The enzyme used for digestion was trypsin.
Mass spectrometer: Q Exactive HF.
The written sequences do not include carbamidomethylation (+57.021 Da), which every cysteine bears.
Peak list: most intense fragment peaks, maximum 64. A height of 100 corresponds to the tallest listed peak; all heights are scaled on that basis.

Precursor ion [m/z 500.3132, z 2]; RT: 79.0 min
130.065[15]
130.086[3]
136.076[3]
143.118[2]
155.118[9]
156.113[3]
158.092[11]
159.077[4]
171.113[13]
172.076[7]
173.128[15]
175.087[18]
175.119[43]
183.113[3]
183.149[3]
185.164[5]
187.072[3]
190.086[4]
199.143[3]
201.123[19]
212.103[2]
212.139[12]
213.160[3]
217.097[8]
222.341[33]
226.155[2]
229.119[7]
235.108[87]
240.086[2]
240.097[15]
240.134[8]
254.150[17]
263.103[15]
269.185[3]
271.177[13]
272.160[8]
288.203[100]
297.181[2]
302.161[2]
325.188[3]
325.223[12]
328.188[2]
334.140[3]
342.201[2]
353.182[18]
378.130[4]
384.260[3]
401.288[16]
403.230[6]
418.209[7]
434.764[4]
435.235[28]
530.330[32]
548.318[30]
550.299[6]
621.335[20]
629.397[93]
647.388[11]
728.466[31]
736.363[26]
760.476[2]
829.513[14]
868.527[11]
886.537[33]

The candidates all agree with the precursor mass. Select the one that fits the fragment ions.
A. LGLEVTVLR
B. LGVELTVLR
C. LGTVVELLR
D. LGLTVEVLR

C: LGTVVELLR.

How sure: secure
Peak annotations:
288.203  y2
629.397  y5
175.119  y1
886.537  y8
530.330  y4
728.466  y6
201.123  int. TV
254.150  b3-H2O
401.288  y3
173.128  int. TV-CO
829.513  y7
171.113  b2
271.177  y2-NH3
868.527  y8-H2O
158.092  y1-NH3
272.160  b3
229.119  int. VE
434.764  y8-H2O^2
159.077  int. GT
384.260  y3-NH3
199.143  int. VV
183.113  int. TV-H2O
143.118  a2
328.188  int. VVE
342.201  int. VEL
Another precursor seems to contribute: DFDAFDLR [z=2] - b2 263.103, b3 378.130, y3 403.230, y4 550.299, y5 621.335, y6 736.363